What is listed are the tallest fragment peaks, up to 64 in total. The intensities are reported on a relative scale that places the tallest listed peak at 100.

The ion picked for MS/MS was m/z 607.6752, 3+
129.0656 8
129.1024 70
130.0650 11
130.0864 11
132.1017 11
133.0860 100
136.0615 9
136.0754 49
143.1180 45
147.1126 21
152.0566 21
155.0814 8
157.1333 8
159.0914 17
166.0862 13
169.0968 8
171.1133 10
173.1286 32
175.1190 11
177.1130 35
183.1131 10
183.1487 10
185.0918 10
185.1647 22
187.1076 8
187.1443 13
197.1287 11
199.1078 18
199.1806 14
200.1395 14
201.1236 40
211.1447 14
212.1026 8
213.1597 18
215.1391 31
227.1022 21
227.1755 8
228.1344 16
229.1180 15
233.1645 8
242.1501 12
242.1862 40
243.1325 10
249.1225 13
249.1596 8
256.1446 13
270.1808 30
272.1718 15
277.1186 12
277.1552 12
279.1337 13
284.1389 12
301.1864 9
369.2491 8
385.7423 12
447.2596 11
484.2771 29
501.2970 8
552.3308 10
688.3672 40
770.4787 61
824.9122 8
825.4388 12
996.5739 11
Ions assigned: y1+ +K 147.1126; y4+ +QTA 447.2596; y7+ +PLI 770.4787; y7++ 385.7423; y9+ +PE 996.5739; b2+ +[Carbamidomethyl]-VL 270.1808; b3+ +V 369.2491; b4+ +D 484.2771; b7+ +INN 825.4388; y1-NH3+ 130.0864; y2-H2O+ 200.1395; y2-NH3+ 201.1236; y3-H2O+ 301.1864; a1+ 129.1024; a2+ 242.1862
Proposed sequence: [Carbamidomethyl]-VLVDINNPEPLIQTAK [35%]; anything else [65%]
Measured neutral mass: 1820.004 Da

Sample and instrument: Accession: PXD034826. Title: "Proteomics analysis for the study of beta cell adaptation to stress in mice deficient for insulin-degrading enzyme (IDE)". The origin of the sample is Mus musculus. Sample details: strain: NOD; material: pancreatic islets. Digestion: trypsin. Data were collected on timsTOF. Where isotope peaks gave a fragment's charge, it was converted to its singly charged m/z.